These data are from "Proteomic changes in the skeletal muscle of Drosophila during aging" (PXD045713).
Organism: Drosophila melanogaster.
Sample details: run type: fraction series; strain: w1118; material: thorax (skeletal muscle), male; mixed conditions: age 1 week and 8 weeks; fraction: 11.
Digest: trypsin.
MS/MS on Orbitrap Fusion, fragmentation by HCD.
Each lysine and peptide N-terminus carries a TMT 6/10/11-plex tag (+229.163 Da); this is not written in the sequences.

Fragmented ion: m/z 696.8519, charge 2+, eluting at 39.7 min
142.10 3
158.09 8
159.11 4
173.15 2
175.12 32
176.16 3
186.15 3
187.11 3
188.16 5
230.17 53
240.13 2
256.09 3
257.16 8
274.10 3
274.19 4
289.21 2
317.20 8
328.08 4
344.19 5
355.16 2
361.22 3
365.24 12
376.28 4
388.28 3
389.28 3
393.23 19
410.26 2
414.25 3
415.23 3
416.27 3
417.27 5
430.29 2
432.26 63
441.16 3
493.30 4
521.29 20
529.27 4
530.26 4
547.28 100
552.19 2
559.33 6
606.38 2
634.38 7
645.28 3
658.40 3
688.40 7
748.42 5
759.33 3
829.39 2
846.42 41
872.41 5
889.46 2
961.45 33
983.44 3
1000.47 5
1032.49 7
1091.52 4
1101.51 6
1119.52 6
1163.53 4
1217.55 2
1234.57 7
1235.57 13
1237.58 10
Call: YQNLDM(+15.99)AHR
Conf.: very low, 30%
Peak annotations:
mz,ion
175.12,y1
530.26,y4
645.28,y5
872.41,y7
1000.47,y8
393.23,b1
521.29,b2
748.42,b4
158.09,y1-NH3
983.44,y8-NH3
846.42,b5-NH3
365.24,a1
493.30,a2
230.17,tag ion